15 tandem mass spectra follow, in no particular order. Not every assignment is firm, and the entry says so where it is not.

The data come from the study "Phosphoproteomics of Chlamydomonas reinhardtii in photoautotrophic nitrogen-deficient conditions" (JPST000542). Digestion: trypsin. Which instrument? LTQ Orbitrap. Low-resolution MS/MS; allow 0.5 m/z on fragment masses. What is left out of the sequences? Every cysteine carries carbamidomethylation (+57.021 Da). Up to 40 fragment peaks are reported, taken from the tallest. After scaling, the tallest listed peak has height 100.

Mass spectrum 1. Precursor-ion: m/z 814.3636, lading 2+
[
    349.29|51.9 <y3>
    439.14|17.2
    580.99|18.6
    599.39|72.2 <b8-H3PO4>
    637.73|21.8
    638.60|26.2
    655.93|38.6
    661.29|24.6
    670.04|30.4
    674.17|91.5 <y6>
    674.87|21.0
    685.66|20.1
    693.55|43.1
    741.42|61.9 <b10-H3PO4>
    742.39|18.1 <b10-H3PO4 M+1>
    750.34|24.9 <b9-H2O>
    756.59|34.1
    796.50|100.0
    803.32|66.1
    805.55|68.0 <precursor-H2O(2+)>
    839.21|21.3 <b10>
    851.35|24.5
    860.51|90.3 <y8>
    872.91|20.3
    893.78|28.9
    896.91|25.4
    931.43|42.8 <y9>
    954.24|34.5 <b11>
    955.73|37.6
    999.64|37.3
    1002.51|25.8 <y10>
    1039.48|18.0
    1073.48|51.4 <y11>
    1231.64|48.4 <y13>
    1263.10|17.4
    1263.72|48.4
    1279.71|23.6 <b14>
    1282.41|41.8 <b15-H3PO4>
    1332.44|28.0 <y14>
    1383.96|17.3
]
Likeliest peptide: S[Phospho]GATGTAAAADPEVTTK [60%] / SGAT[Phospho]GTAAAADPEVTTK [35%] / SGATGT[Phospho]AAAADPEVTTK [5%]
The site of the modification is ambiguous.

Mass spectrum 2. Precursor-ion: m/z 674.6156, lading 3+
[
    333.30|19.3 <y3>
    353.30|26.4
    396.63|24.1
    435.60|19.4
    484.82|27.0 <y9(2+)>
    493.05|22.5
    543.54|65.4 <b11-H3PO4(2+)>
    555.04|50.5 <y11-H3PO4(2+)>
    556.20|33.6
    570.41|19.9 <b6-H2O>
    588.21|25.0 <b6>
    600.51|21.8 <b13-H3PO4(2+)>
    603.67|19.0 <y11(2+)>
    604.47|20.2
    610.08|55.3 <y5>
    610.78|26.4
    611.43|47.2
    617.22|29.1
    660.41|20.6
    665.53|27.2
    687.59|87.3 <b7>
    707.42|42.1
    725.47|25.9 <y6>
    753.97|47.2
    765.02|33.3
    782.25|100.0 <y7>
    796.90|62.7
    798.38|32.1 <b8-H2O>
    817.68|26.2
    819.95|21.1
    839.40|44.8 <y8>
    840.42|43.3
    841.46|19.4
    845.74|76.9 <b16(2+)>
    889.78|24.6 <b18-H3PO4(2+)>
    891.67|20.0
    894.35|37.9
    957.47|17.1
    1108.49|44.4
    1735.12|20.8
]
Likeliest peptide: KSEATAVEAS[Phospho]EGGDNYDAK [95%]
PTMs: phosphorylation on S10
Elemental formula: C79H125N22O38P

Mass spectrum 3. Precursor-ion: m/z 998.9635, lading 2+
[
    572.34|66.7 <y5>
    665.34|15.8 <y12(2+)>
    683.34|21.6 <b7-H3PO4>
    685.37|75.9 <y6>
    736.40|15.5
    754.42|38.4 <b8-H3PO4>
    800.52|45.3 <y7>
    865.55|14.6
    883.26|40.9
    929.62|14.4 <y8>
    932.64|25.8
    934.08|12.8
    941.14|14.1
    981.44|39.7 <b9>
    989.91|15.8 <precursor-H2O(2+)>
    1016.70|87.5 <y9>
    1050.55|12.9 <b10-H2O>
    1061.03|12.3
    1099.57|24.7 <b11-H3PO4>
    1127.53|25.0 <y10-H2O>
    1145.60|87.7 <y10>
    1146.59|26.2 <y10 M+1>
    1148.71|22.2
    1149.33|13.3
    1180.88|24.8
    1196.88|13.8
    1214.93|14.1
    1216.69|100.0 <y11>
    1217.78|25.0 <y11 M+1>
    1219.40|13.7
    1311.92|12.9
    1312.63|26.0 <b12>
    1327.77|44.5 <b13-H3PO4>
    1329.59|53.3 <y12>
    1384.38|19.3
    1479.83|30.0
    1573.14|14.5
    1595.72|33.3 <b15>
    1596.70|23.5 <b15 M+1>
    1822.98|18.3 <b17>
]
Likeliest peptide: T[Phospho]GSVNELAESEDLGLVQR [65%] / TGS[Phospho]VNELAESEDLGLVQR [35%]
The site of the modification is ambiguous.

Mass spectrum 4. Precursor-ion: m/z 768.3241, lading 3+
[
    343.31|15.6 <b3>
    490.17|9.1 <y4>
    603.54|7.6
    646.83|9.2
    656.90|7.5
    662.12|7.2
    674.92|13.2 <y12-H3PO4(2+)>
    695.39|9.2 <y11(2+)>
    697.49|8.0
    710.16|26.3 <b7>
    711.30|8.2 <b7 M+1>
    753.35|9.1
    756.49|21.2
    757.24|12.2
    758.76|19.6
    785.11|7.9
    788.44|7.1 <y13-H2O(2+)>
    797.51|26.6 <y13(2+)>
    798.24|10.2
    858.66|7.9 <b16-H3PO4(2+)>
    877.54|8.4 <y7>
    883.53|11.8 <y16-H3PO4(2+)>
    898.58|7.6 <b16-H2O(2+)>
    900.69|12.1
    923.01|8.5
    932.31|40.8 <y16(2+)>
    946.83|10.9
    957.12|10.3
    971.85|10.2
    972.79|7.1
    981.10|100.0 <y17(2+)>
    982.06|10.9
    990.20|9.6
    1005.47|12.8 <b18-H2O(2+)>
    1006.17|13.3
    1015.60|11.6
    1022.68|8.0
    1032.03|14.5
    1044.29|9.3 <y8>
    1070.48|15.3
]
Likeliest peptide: KLTPGNVFGDDDS[Phospho]EEEDVEK [90%]
PTMs: phosphorylation on S13
Elemental formula: C93H144N23O43P

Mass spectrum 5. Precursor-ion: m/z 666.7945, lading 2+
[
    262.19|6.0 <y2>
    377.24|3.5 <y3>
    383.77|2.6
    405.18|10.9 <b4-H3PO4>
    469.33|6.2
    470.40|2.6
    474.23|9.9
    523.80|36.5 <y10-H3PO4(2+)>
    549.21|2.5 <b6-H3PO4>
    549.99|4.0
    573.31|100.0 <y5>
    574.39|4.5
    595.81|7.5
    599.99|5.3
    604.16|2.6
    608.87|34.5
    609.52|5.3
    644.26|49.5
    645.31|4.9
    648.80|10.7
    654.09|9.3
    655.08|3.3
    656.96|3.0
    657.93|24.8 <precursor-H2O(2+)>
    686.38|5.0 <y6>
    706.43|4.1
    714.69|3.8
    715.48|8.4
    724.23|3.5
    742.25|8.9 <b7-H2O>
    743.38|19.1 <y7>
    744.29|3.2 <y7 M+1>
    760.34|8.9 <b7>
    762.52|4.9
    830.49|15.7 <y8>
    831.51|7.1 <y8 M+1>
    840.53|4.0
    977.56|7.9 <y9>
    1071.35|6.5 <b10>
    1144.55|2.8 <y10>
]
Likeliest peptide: STS[Phospho]FSGLPVDSR [90%]
PTMs: phosphorylation on S3
Elemental formula: C53H86N15O23P

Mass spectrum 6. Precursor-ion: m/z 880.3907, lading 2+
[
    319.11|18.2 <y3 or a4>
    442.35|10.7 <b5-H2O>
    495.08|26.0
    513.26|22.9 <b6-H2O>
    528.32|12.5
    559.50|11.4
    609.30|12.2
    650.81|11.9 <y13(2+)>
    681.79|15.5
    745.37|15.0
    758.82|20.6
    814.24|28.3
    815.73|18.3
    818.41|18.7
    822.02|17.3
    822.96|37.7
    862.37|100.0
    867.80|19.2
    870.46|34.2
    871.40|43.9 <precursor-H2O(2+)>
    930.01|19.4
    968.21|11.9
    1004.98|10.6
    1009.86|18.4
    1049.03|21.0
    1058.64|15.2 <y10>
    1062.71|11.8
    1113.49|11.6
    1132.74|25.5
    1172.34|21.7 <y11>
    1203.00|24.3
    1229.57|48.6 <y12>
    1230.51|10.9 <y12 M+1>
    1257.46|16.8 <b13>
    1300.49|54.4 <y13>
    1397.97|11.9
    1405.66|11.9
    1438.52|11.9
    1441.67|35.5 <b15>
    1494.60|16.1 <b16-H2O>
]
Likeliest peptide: STASIAGNDS[Phospho]TGDLAATK [50%] / STASIAGNDST[Phospho]GDLAATK [30%] / none of these [20%]
The site of the modification is ambiguous.

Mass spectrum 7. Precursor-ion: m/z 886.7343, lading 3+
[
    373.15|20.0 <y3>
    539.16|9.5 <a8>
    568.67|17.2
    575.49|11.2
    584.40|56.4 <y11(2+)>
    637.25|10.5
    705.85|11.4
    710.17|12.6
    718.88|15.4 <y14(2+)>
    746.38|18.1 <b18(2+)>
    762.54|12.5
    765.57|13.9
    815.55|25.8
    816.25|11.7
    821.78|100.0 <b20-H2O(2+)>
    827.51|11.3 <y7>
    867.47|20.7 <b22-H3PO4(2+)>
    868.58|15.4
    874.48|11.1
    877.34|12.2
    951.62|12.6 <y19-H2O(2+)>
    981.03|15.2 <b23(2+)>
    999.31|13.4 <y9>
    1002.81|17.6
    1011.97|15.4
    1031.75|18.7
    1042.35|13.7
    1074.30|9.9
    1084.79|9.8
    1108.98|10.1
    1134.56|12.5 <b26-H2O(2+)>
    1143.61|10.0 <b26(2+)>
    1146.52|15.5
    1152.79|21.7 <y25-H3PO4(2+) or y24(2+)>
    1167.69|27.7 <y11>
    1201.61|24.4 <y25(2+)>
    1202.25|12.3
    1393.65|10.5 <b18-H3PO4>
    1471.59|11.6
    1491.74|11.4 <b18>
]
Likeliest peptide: GGAAPAAAGDASGST[Phospho]PATPAATEPLDPEK [45%] / GGAAPAAAGDASGS[Phospho]TPATPAATEPLDPEK [25%] / GGAAPAAAGDAS[Phospho]GSTPATPAATEPLDPEK [20%]
The site of the modification is ambiguous.

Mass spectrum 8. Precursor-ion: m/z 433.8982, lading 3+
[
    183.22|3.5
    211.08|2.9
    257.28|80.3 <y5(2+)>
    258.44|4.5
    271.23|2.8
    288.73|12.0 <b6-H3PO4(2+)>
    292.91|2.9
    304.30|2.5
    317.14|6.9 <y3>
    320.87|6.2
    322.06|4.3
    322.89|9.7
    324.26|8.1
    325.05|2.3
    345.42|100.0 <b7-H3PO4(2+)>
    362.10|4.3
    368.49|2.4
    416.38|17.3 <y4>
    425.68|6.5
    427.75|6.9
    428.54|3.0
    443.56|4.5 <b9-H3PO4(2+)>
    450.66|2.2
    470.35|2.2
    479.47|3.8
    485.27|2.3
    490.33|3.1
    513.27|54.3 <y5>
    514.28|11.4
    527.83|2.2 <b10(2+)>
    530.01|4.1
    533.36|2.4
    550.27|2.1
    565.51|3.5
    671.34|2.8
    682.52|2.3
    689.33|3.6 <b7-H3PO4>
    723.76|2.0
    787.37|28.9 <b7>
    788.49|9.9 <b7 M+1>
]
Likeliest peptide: SKS[Phospho]PPPLPVAAR [75%] / S[Phospho]KSPPPLPVAAR [20%]
The site of the modification is ambiguous.

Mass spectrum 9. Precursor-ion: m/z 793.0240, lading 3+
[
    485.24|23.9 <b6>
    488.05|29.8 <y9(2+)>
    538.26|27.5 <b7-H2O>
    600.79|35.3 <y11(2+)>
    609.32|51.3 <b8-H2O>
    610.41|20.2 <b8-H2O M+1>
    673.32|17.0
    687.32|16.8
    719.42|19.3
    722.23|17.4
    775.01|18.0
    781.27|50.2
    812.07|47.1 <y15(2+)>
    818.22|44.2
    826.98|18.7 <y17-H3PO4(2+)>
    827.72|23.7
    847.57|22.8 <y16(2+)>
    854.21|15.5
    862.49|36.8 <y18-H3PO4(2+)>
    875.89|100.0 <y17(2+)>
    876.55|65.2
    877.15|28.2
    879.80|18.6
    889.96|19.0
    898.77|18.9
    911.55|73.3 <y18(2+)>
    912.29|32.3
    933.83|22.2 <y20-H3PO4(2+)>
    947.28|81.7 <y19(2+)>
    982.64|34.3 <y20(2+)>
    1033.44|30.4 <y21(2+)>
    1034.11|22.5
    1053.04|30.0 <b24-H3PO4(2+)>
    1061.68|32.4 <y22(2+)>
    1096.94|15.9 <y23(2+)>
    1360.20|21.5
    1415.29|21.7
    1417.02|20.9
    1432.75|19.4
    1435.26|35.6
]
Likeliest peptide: SPAGTAAAGAPASS[Phospho]PEPSM[Oxidation]RPGTGR [75%] / SPAGTAAAGAPAS[Phospho]SPEPSM[Oxidation]RPGTGR [20%]
The site of the modification is ambiguous.

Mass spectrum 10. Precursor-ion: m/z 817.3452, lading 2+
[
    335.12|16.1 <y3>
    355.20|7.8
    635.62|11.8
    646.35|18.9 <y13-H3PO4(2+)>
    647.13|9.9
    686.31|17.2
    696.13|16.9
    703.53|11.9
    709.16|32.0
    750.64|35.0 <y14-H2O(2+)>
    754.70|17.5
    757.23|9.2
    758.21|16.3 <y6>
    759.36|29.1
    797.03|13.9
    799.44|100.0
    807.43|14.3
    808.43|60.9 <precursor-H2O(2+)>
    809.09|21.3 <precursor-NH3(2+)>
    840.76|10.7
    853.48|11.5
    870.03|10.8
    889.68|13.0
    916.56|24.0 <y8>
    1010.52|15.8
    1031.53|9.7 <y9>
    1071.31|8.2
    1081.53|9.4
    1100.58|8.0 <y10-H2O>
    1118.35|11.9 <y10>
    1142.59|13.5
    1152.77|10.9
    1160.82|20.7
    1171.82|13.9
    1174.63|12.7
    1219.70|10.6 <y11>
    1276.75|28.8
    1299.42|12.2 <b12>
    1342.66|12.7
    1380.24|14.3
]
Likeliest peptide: DELGTSDSAT[Phospho]LESTK [65%] / DELGTSDS[Phospho]ATLESTK [20%] / DELGTSDSATLES[Phospho]TK [5%]
The site of the modification is ambiguous.

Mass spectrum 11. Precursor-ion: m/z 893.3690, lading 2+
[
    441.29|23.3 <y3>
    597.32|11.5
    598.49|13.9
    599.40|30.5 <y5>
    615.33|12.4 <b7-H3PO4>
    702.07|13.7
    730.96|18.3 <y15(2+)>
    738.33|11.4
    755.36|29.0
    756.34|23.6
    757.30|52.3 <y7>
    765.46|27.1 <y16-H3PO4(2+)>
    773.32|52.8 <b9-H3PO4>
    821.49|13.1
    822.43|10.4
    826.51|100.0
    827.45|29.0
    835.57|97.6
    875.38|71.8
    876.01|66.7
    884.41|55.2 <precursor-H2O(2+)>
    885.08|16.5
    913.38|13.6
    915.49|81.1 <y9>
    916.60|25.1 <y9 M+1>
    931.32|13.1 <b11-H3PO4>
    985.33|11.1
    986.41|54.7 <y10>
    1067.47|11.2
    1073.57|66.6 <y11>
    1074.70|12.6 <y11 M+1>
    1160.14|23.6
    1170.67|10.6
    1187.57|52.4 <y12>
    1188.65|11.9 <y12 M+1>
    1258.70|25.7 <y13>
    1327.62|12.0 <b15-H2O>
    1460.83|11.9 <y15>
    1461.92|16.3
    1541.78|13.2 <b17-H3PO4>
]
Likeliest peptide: TGS[Phospho]SDANSAASGTSAFFK [65%] / T[Phospho]GSSDANSAASGTSAFFK [20%] / TGSS[Phospho]DANSAASGTSAFFK [15%]
The site of the modification is ambiguous.

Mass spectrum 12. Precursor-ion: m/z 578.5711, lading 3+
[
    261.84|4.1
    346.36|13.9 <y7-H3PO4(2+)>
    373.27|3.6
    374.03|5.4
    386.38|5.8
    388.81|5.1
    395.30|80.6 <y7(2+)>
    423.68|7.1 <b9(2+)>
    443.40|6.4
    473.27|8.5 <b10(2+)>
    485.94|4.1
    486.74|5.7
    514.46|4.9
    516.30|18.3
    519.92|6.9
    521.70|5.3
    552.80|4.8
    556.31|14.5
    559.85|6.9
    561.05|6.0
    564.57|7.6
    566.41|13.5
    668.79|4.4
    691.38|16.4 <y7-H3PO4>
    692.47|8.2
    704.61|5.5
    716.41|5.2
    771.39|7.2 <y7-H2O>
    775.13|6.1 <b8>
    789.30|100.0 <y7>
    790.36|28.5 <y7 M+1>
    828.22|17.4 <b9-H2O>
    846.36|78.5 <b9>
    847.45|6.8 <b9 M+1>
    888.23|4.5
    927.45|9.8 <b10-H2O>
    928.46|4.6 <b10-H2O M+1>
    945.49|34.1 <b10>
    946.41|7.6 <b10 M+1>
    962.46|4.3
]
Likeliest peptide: TGADDADEAVPGS[Phospho]PHSK [70%] / TGADDADEAVPGSPHS[Phospho]K [20%]
The site of the modification is ambiguous.

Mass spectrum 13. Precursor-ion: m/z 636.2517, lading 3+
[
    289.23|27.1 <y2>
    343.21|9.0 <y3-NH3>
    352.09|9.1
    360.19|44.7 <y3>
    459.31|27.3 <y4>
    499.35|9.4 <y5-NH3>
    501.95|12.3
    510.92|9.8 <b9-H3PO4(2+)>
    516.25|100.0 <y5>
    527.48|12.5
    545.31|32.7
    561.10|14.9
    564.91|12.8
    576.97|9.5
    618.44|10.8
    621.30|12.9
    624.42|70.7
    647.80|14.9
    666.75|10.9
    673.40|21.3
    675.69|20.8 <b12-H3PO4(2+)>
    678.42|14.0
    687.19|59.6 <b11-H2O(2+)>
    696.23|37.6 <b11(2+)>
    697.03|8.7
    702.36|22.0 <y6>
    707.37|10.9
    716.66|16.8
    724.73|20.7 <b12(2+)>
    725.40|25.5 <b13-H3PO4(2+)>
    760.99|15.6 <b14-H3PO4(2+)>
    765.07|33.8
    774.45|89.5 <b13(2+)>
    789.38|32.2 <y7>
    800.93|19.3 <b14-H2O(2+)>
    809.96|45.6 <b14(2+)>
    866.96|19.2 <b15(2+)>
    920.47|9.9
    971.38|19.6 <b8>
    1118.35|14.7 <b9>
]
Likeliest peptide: HETSS[Phospho]M[Oxidation]SDFSWGVANR [30%] / HETS[Phospho]SM[Oxidation]SDFSWGVANR [30%] / HET[Phospho]SSM[Oxidation]SDFSWGVANR [20%] / HETSSM[Oxidation]S[Phospho]DFSWGVANR [15%]
The site of the modification is ambiguous.

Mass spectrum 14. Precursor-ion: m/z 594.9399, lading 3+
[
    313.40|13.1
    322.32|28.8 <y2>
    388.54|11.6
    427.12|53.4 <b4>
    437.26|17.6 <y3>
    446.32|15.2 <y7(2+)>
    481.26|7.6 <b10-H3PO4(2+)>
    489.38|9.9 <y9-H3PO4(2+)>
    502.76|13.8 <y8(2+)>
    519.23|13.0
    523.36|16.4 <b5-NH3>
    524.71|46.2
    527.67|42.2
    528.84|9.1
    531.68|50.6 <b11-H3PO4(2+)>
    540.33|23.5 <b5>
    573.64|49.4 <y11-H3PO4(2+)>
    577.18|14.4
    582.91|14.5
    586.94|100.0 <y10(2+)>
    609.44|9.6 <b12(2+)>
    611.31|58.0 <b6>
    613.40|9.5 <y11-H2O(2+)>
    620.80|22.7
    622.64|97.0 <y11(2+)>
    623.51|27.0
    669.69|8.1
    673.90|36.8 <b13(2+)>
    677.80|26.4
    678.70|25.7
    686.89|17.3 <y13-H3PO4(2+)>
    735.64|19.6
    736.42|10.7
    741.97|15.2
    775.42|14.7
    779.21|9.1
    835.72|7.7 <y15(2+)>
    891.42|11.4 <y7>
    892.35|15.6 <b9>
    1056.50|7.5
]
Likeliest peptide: [Acetyl]-AAQNLAPALS[Phospho]TGEDFR [85%] / [Acetyl]-AAQNLAPALST[Phospho]GEDFR [15%]
The site of the modification is ambiguous.
PTMs: acetylation on the N-terminus and phosphorylation on S10
Elemental formula: C73H116N21O29P

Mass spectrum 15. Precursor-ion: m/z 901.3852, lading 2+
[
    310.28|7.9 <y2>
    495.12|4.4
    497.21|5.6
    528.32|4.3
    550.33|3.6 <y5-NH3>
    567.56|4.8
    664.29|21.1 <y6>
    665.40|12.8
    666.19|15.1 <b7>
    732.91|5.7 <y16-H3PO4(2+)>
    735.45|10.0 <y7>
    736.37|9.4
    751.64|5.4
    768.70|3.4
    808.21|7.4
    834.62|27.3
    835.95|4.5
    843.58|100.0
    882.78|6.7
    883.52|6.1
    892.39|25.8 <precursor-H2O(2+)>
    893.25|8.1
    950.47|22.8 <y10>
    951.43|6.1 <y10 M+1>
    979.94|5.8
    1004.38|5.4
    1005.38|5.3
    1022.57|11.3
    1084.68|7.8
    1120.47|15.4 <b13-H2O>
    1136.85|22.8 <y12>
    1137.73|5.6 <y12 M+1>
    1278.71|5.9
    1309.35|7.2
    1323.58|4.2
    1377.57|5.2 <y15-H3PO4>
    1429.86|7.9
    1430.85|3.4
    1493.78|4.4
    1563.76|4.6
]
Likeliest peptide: APASS[Phospho]GDGEGASAPSAVYK [60%] / APAS[Phospho]SGDGEGASAPSAVYK [35%]
The site of the modification is ambiguous.